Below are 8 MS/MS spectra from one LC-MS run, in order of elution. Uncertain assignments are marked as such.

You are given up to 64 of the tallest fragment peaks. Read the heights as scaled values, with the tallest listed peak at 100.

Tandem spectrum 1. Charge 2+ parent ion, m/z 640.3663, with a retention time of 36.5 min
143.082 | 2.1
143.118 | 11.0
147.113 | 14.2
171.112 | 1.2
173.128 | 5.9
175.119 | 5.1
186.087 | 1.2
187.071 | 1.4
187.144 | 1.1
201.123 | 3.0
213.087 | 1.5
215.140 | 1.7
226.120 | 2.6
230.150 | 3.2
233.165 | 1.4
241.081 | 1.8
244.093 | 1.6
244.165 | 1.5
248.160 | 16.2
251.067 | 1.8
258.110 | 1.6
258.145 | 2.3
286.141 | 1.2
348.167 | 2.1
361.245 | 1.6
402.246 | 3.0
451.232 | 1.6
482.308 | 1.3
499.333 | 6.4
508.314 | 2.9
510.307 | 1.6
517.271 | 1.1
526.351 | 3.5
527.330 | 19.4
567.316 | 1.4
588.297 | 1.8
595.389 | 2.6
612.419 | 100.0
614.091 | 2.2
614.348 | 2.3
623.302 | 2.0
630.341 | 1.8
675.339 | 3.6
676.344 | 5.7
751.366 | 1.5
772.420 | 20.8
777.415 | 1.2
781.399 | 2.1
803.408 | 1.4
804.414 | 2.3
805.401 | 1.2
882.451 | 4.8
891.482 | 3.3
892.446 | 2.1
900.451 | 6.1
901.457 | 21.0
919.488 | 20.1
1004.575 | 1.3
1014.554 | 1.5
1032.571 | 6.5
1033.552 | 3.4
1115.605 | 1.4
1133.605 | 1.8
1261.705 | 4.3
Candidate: AALK(me)TASDFITK (85%)
Modifications: methylation on K4; Precursor error: -0.2 ppm; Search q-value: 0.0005
Annotation:
143.082 | 2.1 b2
143.118 | 11.0 unassigned
147.113 | 14.2 y1
171.112 | 1.2 unassigned
173.128 | 5.9 unassigned
175.119 | 5.1 unassigned
186.087 | 1.2 unassigned
187.071 | 1.4 unassigned
187.144 | 1.1 unassigned
201.123 | 3.0 unassigned
213.087 | 1.5 unassigned
215.140 | 1.7 unassigned
226.120 | 2.6 unassigned
230.150 | 3.2 y2-H2O
233.165 | 1.4 unassigned
241.081 | 1.8 unassigned
244.093 | 1.6 unassigned
244.165 | 1.5 unassigned
248.160 | 16.2 y2
251.067 | 1.8 unassigned
258.110 | 1.6 unassigned
258.145 | 2.3 unassigned
286.141 | 1.2 unassigned
348.167 | 2.1 unassigned
361.245 | 1.6 y3
402.246 | 3.0 unassigned
451.232 | 1.6 unassigned
482.308 | 1.3 unassigned
499.333 | 6.4 unassigned
508.314 | 2.9 y4
510.307 | 1.6 unassigned
517.271 | 1.1 unassigned
526.351 | 3.5 unassigned
527.330 | 19.4 unassigned
567.316 | 1.4 b11 2+
588.297 | 1.8 unassigned
595.389 | 2.6 unassigned
612.419 | 100.0 unassigned
614.091 | 2.2 unassigned
614.348 | 2.3 unassigned
623.302 | 2.0 unassigned
630.341 | 1.8 unassigned
675.339 | 3.6 unassigned
676.344 | 5.7 unassigned
751.366 | 1.5 unassigned
772.420 | 20.8 b8
777.415 | 1.2 unassigned
781.399 | 2.1 unassigned
803.408 | 1.4 unassigned
804.414 | 2.3 unassigned
805.401 | 1.2 unassigned
882.451 | 4.8 y8
891.482 | 3.3 unassigned
892.446 | 2.1 unassigned
900.451 | 6.1 unassigned
901.457 | 21.0 unassigned
919.488 | 20.1 b9
1004.575 | 1.3 a10
1014.554 | 1.5 b10-H2O
1032.571 | 6.5 b10
1033.552 | 3.4 unassigned
1115.605 | 1.4 b11-H2O
1133.605 | 1.8 unassigned
1261.705 | 4.3 unassigned

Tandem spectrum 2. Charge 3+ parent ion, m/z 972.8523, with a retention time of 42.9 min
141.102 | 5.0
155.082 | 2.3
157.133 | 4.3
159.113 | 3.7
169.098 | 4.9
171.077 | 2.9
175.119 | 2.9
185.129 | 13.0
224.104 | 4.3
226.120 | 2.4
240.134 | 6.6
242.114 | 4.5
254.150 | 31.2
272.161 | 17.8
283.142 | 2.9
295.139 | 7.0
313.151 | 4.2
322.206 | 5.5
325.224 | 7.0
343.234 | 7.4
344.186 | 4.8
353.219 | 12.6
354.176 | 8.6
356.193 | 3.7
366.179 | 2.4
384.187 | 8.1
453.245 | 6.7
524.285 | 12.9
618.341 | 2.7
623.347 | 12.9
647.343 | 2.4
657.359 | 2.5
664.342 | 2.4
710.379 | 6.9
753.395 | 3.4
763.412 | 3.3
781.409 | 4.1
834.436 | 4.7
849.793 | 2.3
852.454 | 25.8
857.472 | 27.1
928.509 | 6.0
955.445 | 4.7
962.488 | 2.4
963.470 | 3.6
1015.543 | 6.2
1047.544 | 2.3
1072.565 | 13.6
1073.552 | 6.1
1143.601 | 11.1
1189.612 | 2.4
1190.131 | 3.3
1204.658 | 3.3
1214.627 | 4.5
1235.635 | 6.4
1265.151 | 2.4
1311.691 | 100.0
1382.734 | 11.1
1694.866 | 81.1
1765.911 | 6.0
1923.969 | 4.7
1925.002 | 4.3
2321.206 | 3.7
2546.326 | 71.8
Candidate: LASVPAGGAVAVSAAPGSAAPAAGSAPAAAEEK(me)K (65%); alternatively LASVPAGGAVAVSAAPGSAAPAAGSAPAAAE(me)EKK (10%); alternatively LASVPAGGAVAVSAAPGSAAPAAGSAPAAAEE(me)KK (10%); alternatively LASVPAGGAVAVSAAPGSAAPAAGSAPAAAEEKK(me) (5%)
Same sequence; the site is what is uncertain.
Annotation (first sequence):
141.102 | 5.0 internal PA-CO
155.082 | 2.3 internal PG
157.133 | 4.3 a2
159.113 | 3.7 unassigned
169.098 | 4.9 internal PA
171.077 | 2.9 unassigned
175.119 | 2.9 unassigned
185.129 | 13.0 b2
224.104 | 4.3 internal PGS-H2O
226.120 | 2.4 internal PAG
240.134 | 6.6 internal AAP
242.114 | 4.5 internal PGS
254.150 | 31.2 b3-H2O
272.161 | 17.8 b3
283.142 | 2.9 internal PAGG
295.139 | 7.0 unassigned
313.151 | 4.2 internal APGS
322.206 | 5.5 unassigned
325.224 | 7.0 unassigned
343.234 | 7.4 unassigned
344.186 | 4.8 unassigned
353.219 | 12.6 b4-H2O
354.176 | 8.6 internal PAGGA
356.193 | 3.7 unassigned
366.179 | 2.4 unassigned
384.187 | 8.1 internal PGSAA
453.245 | 6.7 internal PAGGAV
524.285 | 12.9 unassigned
618.341 | 2.7 y5
623.347 | 12.9 unassigned
647.343 | 2.4 y14-H2O 2+
657.359 | 2.5 unassigned
664.342 | 2.4 unassigned
710.379 | 6.9 unassigned
753.395 | 3.4 unassigned
763.412 | 3.3 unassigned
781.409 | 4.1 unassigned
834.436 | 4.7 unassigned
849.793 | 2.3 unassigned
852.454 | 25.8 unassigned
857.472 | 27.1 y8
928.509 | 6.0 y9
955.445 | 4.7 unassigned
962.488 | 2.4 y22 2+
963.470 | 3.6 unassigned
1015.543 | 6.2 y10
1047.544 | 2.3 y24 2+
1072.565 | 13.6 y11
1073.552 | 6.1 unassigned
1143.601 | 11.1 y12
1189.612 | 2.4 y28 2+
1190.131 | 3.3 unassigned
1204.658 | 3.3 b15-H2O
1214.627 | 4.5 y13
1235.635 | 6.4 unassigned
1265.151 | 2.4 y30-NH3 2+
1311.691 | 100.0 y14
1382.734 | 11.1 y15
1694.866 | 81.1 y19
1765.911 | 6.0 y20
1923.969 | 4.7 y22
1925.002 | 4.3 unassigned
2321.206 | 3.7 y27
2546.326 | 71.8 y30

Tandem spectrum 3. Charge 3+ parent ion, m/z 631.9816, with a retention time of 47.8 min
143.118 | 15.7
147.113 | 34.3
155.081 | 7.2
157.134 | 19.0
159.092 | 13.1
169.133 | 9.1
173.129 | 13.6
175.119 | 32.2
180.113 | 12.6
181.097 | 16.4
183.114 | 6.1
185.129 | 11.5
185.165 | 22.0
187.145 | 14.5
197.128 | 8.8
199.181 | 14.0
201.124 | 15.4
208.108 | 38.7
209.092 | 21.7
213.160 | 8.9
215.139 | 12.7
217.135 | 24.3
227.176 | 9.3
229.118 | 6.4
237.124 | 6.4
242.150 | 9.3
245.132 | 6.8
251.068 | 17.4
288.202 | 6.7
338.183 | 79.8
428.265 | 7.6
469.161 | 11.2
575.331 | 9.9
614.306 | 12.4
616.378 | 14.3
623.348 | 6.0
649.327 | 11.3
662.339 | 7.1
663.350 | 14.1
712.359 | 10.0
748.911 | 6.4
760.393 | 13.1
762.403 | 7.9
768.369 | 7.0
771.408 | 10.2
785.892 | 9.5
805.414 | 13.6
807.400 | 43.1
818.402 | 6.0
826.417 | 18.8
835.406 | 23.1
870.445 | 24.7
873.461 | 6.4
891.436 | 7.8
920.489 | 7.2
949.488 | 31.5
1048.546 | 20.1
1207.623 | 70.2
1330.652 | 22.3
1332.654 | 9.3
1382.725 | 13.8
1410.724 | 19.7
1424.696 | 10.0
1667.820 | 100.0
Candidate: QPPFTDYRQPPLDYR selected as M+1 (99%)
Modifications: none; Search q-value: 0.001
Annotation:
143.118 | 15.7 unassigned
147.113 | 34.3 unassigned
155.081 | 7.2 unassigned
157.134 | 19.0 unassigned
159.092 | 13.1 unassigned
169.133 | 9.1 unassigned
173.129 | 13.6 unassigned
175.119 | 32.2 y1
180.113 | 12.6 unassigned
181.097 | 16.4 unassigned
183.114 | 6.1 unassigned
185.129 | 11.5 unassigned
185.165 | 22.0 unassigned
187.145 | 14.5 unassigned
197.128 | 8.8 unassigned
199.181 | 14.0 unassigned
201.124 | 15.4 unassigned
208.108 | 38.7 b2-H2O
209.092 | 21.7 b2-NH3
213.160 | 8.9 unassigned
215.139 | 12.7 unassigned
217.135 | 24.3 unassigned
227.176 | 9.3 unassigned
229.118 | 6.4 unassigned
237.124 | 6.4 unassigned
242.150 | 9.3 unassigned
245.132 | 6.8 unassigned
251.068 | 17.4 unassigned
288.202 | 6.7 unassigned
338.183 | 79.8 y2
428.265 | 7.6 unassigned
469.161 | 11.2 unassigned
575.331 | 9.9 unassigned
614.306 | 12.4 unassigned
616.378 | 14.3 unassigned
623.348 | 6.0 unassigned
649.327 | 11.3 unassigned
662.339 | 7.1 unassigned
663.350 | 14.1 y5
712.359 | 10.0 y11 2+
748.911 | 6.4 unassigned
760.393 | 13.1 y6
762.403 | 7.9 unassigned
768.369 | 7.0 unassigned
771.408 | 10.2 unassigned
785.892 | 9.5 y12 2+
805.414 | 13.6 unassigned
807.400 | 43.1 unassigned
818.402 | 6.0 unassigned
826.417 | 18.8 unassigned
835.406 | 23.1 unassigned
870.445 | 24.7 y7-H2O
873.461 | 6.4 unassigned
891.436 | 7.8 unassigned
920.489 | 7.2 unassigned
949.488 | 31.5 unassigned
1048.546 | 20.1 unassigned
1207.623 | 70.2 y9
1330.652 | 22.3 unassigned
1332.654 | 9.3 unassigned
1382.725 | 13.8 unassigned
1410.724 | 19.7 unassigned
1424.696 | 10.0 unassigned
1667.820 | 100.0 y13

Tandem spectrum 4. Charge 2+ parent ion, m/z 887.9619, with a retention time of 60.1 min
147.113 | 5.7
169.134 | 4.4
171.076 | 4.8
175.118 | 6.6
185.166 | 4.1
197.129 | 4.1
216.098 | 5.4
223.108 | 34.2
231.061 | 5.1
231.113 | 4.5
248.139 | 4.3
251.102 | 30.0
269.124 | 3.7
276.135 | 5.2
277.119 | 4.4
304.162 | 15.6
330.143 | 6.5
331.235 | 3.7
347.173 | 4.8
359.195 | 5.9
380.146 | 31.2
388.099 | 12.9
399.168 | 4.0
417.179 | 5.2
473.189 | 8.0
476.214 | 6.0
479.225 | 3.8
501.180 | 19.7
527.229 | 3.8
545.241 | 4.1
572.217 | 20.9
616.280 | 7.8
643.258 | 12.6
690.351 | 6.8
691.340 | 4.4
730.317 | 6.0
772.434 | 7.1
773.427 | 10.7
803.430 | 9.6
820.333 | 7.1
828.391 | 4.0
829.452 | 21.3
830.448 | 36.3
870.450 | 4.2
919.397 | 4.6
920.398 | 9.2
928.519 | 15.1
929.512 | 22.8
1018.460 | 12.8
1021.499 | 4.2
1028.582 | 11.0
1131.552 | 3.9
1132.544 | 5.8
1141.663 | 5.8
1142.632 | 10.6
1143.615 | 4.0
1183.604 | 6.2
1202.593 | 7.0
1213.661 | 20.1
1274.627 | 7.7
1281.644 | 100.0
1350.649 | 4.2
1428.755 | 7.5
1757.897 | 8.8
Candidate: QFASQANVVGPWIQ(deam)TK (90%)
Modifications: deamidation on Q14; Precursor error: +2.4 ppm; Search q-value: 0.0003
Annotation:
147.113 | 5.7 y1
169.134 | 4.4 unassigned
171.076 | 4.8 unassigned
175.118 | 6.6 unassigned
185.166 | 4.1 unassigned
197.129 | 4.1 unassigned
216.098 | 5.4 unassigned
223.108 | 34.2 unassigned
231.061 | 5.1 unassigned
231.113 | 4.5 unassigned
248.139 | 4.3 a2
251.102 | 30.0 unassigned
269.124 | 3.7 unassigned
276.135 | 5.2 b2
277.119 | 4.4 unassigned
304.162 | 15.6 unassigned
330.143 | 6.5 b3-NH3
331.235 | 3.7 unassigned
347.173 | 4.8 b3
359.195 | 5.9 y3-H2O
380.146 | 31.2 unassigned
388.099 | 12.9 unassigned
399.168 | 4.0 unassigned
417.179 | 5.2 b4-NH3
473.189 | 8.0 unassigned
476.214 | 6.0 unassigned
479.225 | 3.8 unassigned
501.180 | 19.7 unassigned
527.229 | 3.8 unassigned
545.241 | 4.1 b5-NH3
572.217 | 20.9 unassigned
616.280 | 7.8 b6-NH3
643.258 | 12.6 unassigned
690.351 | 6.8 unassigned
691.340 | 4.4 unassigned
730.317 | 6.0 b7-NH3
772.434 | 7.1 unassigned
773.427 | 10.7 y6
803.430 | 9.6 unassigned
820.333 | 7.1 unassigned
828.391 | 4.0 unassigned
829.452 | 21.3 unassigned
830.448 | 36.3 y7
870.450 | 4.2 unassigned
919.397 | 4.6 unassigned
920.398 | 9.2 unassigned
928.519 | 15.1 unassigned
929.512 | 22.8 y8
1018.460 | 12.8 unassigned
1021.499 | 4.2 unassigned
1028.582 | 11.0 y9
1131.552 | 3.9 unassigned
1132.544 | 5.8 unassigned
1141.663 | 5.8 unassigned
1142.632 | 10.6 y10
1143.615 | 4.0 unassigned
1183.604 | 6.2 unassigned
1202.593 | 7.0 unassigned
1213.661 | 20.1 y11
1274.627 | 7.7 unassigned
1281.644 | 100.0 unassigned
1350.649 | 4.2 unassigned
1428.755 | 7.5 y13
1757.897 | 8.8 unassigned

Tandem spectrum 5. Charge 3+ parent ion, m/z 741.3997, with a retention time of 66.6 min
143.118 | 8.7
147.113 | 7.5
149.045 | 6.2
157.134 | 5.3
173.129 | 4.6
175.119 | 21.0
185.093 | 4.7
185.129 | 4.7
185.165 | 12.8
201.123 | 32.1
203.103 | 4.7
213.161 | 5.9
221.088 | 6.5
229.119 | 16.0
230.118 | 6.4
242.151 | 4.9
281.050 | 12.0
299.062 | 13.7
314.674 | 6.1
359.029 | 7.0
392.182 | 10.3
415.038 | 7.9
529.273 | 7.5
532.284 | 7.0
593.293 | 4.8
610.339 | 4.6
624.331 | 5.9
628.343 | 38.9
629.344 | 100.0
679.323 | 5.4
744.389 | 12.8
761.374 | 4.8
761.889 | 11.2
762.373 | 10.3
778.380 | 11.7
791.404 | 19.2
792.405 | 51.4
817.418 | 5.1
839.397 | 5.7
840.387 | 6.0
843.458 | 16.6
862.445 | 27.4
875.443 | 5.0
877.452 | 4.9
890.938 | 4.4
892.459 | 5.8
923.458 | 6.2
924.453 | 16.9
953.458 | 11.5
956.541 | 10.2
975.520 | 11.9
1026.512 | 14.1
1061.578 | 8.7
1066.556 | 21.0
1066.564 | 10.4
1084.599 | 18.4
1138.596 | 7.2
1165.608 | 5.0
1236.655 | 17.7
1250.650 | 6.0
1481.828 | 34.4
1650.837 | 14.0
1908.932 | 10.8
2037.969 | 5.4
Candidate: TENTKK(ac)VIQYLAYVASSHK (65%); alternatively TENTK(ac)KVIQYLAYVASSHK (10%); alternatively (ac)-TENTKKVIQYLAYVASSHK (10%)
Same sequence; the site is what is uncertain.
Annotation (first sequence):
143.118 | 8.7 immonium K(ac)
147.113 | 7.5 y1
149.045 | 6.2 unassigned
157.134 | 5.3 unassigned
173.129 | 4.6 unassigned
175.119 | 21.0 unassigned
185.093 | 4.7 unassigned
185.129 | 4.7 unassigned
185.165 | 12.8 unassigned
201.123 | 32.1 unassigned
203.103 | 4.7 a2
213.161 | 5.9 unassigned
221.088 | 6.5 unassigned
229.119 | 16.0 unassigned
230.118 | 6.4 unassigned
242.151 | 4.9 unassigned
281.050 | 12.0 unassigned
299.062 | 13.7 unassigned
314.674 | 6.1 y6 2+
359.029 | 7.0 unassigned
392.182 | 10.3 unassigned
415.038 | 7.9 unassigned
529.273 | 7.5 y5
532.284 | 7.0 unassigned
593.293 | 4.8 unassigned
610.339 | 4.6 unassigned
624.331 | 5.9 b10 2+
628.343 | 38.9 y6
629.344 | 100.0 unassigned
679.323 | 5.4 unassigned
744.389 | 12.8 b6
761.374 | 4.8 unassigned
761.889 | 11.2 unassigned
762.373 | 10.3 unassigned
778.380 | 11.7 unassigned
791.404 | 19.2 y7
792.405 | 51.4 unassigned
817.418 | 5.1 unassigned
839.397 | 5.7 unassigned
840.387 | 6.0 unassigned
843.458 | 16.6 b7
862.445 | 27.4 y8
875.443 | 5.0 unassigned
877.452 | 4.9 unassigned
890.938 | 4.4 unassigned
892.459 | 5.8 unassigned
923.458 | 6.2 unassigned
924.453 | 16.9 unassigned
953.458 | 11.5 unassigned
956.541 | 10.2 b8
975.520 | 11.9 y9
1026.512 | 14.1 unassigned
1061.578 | 8.7 unassigned
1066.556 | 21.0 unassigned
1066.564 | 10.4 unassigned
1084.599 | 18.4 b9
1138.596 | 7.2 y10
1165.608 | 5.0 unassigned
1236.655 | 17.7 unassigned
1250.650 | 6.0 unassigned
1481.828 | 34.4 unassigned
1650.837 | 14.0 unassigned
1908.932 | 10.8 unassigned
2037.969 | 5.4 unassigned

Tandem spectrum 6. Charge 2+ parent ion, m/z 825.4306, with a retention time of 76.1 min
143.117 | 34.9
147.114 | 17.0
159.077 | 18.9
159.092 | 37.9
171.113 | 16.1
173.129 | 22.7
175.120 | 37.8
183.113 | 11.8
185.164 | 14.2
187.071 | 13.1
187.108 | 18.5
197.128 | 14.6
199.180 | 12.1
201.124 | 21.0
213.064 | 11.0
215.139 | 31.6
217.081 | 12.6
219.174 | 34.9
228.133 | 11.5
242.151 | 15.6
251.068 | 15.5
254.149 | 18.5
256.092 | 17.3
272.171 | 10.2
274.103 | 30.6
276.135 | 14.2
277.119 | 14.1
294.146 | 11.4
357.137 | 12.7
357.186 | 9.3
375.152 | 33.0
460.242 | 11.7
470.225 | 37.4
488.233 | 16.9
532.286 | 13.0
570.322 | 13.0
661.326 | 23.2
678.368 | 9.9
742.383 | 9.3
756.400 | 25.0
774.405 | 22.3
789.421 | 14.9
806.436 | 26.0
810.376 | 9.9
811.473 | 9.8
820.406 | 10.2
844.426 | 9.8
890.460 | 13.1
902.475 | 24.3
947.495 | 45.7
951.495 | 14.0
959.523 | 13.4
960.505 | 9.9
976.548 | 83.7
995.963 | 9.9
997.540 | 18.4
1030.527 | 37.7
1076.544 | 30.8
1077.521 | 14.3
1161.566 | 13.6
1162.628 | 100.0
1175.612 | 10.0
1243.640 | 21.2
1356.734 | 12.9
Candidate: SADTLWGIQK(me)ELQF (75%); alternatively SADTLWGIQKE(me)LQF (15%)
Same sequence; the site is what is uncertain.
Annotation (first sequence):
143.117 | 34.9 unassigned
147.114 | 17.0 unassigned
159.077 | 18.9 b2
159.092 | 37.9 immonium W
171.113 | 16.1 unassigned
173.129 | 22.7 unassigned
175.120 | 37.8 unassigned
183.113 | 11.8 unassigned
185.164 | 14.2 unassigned
187.071 | 13.1 unassigned
187.108 | 18.5 unassigned
197.128 | 14.6 unassigned
199.180 | 12.1 unassigned
201.124 | 21.0 unassigned
213.064 | 11.0 unassigned
215.139 | 31.6 unassigned
217.081 | 12.6 unassigned
219.174 | 34.9 unassigned
228.133 | 11.5 unassigned
242.151 | 15.6 unassigned
251.068 | 15.5 unassigned
254.149 | 18.5 unassigned
256.092 | 17.3 b3-H2O
272.171 | 10.2 unassigned
274.103 | 30.6 b3
276.135 | 14.2 y2-H2O
277.119 | 14.1 y2-NH3
294.146 | 11.4 y2
357.137 | 12.7 b4-H2O
357.186 | 9.3 unassigned
375.152 | 33.0 b4
460.242 | 11.7 a5
470.225 | 37.4 b5-H2O
488.233 | 16.9 b5
532.286 | 13.0 unassigned
570.322 | 13.0 unassigned
661.326 | 23.2 unassigned
678.368 | 9.9 unassigned
742.383 | 9.3 unassigned
756.400 | 25.0 unassigned
774.405 | 22.3 unassigned
789.421 | 14.9 y6-NH3
806.436 | 26.0 y6
810.376 | 9.9 unassigned
811.473 | 9.8 unassigned
820.406 | 10.2 unassigned
844.426 | 9.8 b8
890.460 | 13.1 unassigned
902.475 | 24.3 unassigned
947.495 | 45.7 unassigned
951.495 | 14.0 unassigned
959.523 | 13.4 y8-NH3
960.505 | 9.9 unassigned
976.548 | 83.7 y8
995.963 | 9.9 unassigned
997.540 | 18.4 unassigned
1030.527 | 37.7 unassigned
1076.544 | 30.8 unassigned
1077.521 | 14.3 unassigned
1161.566 | 13.6 unassigned
1162.628 | 100.0 y9
1175.612 | 10.0 unassigned
1243.640 | 21.2 b11
1356.734 | 12.9 b12

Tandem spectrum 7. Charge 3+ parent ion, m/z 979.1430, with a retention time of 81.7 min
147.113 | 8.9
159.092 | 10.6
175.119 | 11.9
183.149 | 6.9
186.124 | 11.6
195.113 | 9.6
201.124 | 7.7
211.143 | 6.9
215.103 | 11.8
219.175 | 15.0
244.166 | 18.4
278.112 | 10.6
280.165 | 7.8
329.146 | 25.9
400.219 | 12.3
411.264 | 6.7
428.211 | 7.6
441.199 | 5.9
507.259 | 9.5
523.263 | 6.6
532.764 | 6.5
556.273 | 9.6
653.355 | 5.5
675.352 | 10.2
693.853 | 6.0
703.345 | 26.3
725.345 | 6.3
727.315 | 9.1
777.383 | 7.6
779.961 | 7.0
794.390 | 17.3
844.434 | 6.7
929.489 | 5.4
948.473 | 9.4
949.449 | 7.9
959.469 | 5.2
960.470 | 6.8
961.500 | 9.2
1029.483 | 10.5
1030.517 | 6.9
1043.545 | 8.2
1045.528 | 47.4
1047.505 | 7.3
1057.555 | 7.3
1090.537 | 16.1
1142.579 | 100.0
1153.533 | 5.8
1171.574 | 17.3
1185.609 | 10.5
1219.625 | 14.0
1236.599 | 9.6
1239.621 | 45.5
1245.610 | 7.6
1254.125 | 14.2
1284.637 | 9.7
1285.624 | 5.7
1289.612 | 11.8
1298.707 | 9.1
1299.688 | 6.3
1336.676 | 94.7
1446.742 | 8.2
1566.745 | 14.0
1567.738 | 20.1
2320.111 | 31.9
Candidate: VDNVWTEESWNQFLQELETGQRPK selected as M+2 (90%)
Modifications: none; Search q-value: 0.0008
Annotation:
147.113 | 8.9 y1
159.092 | 10.6 immonium W
175.119 | 11.9 unassigned
183.149 | 6.9 unassigned
186.124 | 11.6 unassigned
195.113 | 9.6 unassigned
201.124 | 7.7 unassigned
211.143 | 6.9 unassigned
215.103 | 11.8 b2
219.175 | 15.0 unassigned
244.166 | 18.4 y2
278.112 | 10.6 unassigned
280.165 | 7.8 unassigned
329.146 | 25.9 b3
400.219 | 12.3 a4
411.264 | 6.7 unassigned
428.211 | 7.6 b4
441.199 | 5.9 unassigned
507.259 | 9.5 unassigned
523.263 | 6.6 unassigned
532.764 | 6.5 unassigned
556.273 | 9.6 unassigned
653.355 | 5.5 unassigned
675.352 | 10.2 unassigned
693.853 | 6.0 unassigned
703.345 | 26.3 unassigned
725.345 | 6.3 unassigned
727.315 | 9.1 unassigned
777.383 | 7.6 unassigned
779.961 | 7.0 unassigned
794.390 | 17.3 unassigned
844.434 | 6.7 y14 2+
929.489 | 5.4 unassigned
948.473 | 9.4 unassigned
949.449 | 7.9 unassigned
959.469 | 5.2 unassigned
960.470 | 6.8 unassigned
961.500 | 9.2 unassigned
1029.483 | 10.5 unassigned
1030.517 | 6.9 unassigned
1043.545 | 8.2 unassigned
1045.528 | 47.4 y17 2+
1047.505 | 7.3 unassigned
1057.555 | 7.3 y9
1090.537 | 16.1 unassigned
1142.579 | 100.0 unassigned
1153.533 | 5.8 unassigned
1171.574 | 17.3 unassigned
1185.609 | 10.5 y10
1219.625 | 14.0 unassigned
1236.599 | 9.6 unassigned
1239.621 | 45.5 unassigned
1245.610 | 7.6 unassigned
1254.125 | 14.2 unassigned
1284.637 | 9.7 unassigned
1285.624 | 5.7 unassigned
1289.612 | 11.8 unassigned
1298.707 | 9.1 y11
1299.688 | 6.3 unassigned
1336.676 | 94.7 unassigned
1446.742 | 8.2 unassigned
1566.745 | 14.0 unassigned
1567.738 | 20.1 unassigned
2320.111 | 31.9 y19

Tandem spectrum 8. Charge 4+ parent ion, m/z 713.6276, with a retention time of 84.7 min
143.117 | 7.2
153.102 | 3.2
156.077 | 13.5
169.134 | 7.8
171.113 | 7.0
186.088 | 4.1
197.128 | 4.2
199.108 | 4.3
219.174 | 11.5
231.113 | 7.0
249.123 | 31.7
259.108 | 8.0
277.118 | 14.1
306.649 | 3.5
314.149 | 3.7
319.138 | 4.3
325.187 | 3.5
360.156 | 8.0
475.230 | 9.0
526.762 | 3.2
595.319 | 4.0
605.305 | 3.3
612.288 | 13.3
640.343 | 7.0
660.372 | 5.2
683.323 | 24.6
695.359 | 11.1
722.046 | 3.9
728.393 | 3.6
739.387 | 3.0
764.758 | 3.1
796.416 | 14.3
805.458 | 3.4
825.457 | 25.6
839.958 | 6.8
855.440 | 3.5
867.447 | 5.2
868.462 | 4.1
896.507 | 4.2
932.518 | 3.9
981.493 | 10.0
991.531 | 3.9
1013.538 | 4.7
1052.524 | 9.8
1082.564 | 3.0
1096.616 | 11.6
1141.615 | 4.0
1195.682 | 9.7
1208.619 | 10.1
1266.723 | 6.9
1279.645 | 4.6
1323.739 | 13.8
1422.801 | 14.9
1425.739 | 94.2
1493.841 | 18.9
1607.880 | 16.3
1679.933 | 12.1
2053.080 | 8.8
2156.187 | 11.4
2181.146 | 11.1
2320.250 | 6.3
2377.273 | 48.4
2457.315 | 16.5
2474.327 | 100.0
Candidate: EFTPPVQAAYQKVVAGVANALAHK(ac)YH (30%); alternatively EFTPPVQAAYQK(ac)VVAGVANALAHKYH (5%)
Same sequence; the site is what is uncertain.
Annotation (first sequence):
143.117 | 7.2 immonium K(ac)
153.102 | 3.2 unassigned
156.077 | 13.5 y1
169.134 | 7.8 unassigned
171.113 | 7.0 unassigned
186.088 | 4.1 unassigned
197.128 | 4.2 unassigned
199.108 | 4.3 unassigned
219.174 | 11.5 unassigned
231.113 | 7.0 unassigned
249.123 | 31.7 a2
259.108 | 8.0 b2-H2O
277.118 | 14.1 b2
306.649 | 3.5 unassigned
314.149 | 3.7 unassigned
319.138 | 4.3 y2
325.187 | 3.5 internal PVQ
360.156 | 8.0 b3-H2O
475.230 | 9.0 unassigned
526.762 | 3.2 unassigned
595.319 | 4.0 unassigned
605.305 | 3.3 unassigned
612.288 | 13.3 unassigned
640.343 | 7.0 unassigned
660.372 | 5.2 unassigned
683.323 | 24.6 unassigned
695.359 | 11.1 unassigned
722.046 | 3.9 unassigned
728.393 | 3.6 unassigned
739.387 | 3.0 unassigned
764.758 | 3.1 unassigned
796.416 | 14.3 unassigned
805.458 | 3.4 unassigned
825.457 | 25.6 unassigned
839.958 | 6.8 unassigned
855.440 | 3.5 unassigned
867.447 | 5.2 unassigned
868.462 | 4.1 unassigned
896.507 | 4.2 unassigned
932.518 | 3.9 unassigned
981.493 | 10.0 unassigned
991.531 | 3.9 y18 2+
1013.538 | 4.7 unassigned
1052.524 | 9.8 unassigned
1082.564 | 3.0 y20-NH3 2+
1096.616 | 11.6 unassigned
1141.615 | 4.0 unassigned
1195.682 | 9.7 unassigned
1208.619 | 10.1 unassigned
1266.723 | 6.9 unassigned
1279.645 | 4.6 unassigned
1323.739 | 13.8 unassigned
1422.801 | 14.9 unassigned
1425.739 | 94.2 unassigned
1493.841 | 18.9 unassigned
1607.880 | 16.3 unassigned
1679.933 | 12.1 unassigned
2053.080 | 8.8 y19
2156.187 | 11.4 unassigned
2181.146 | 11.1 y20
2320.250 | 6.3 unassigned
2377.273 | 48.4 y22
2457.315 | 16.5 y23-NH3
2474.327 | 100.0 y23

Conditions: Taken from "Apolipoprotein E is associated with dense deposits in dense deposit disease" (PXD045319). The biological material was derived from Homo sapiens. FFPE kidney sections; glomeruli laser-microdissected, heat-extracted in Tris/zwittergent, reduced (TCEP), alkylated, trypsin/LysC digested; nanoLC C18 80-min gradient, DDA on Orbitrap Exploris 480 or Q Exactive HF. Conditions of this sample: material: laser-microdissected glomeruli (FFPE kidney biopsy); clinical group: C3 glomerulonephritis. Digestion of the proteins employed trypsin.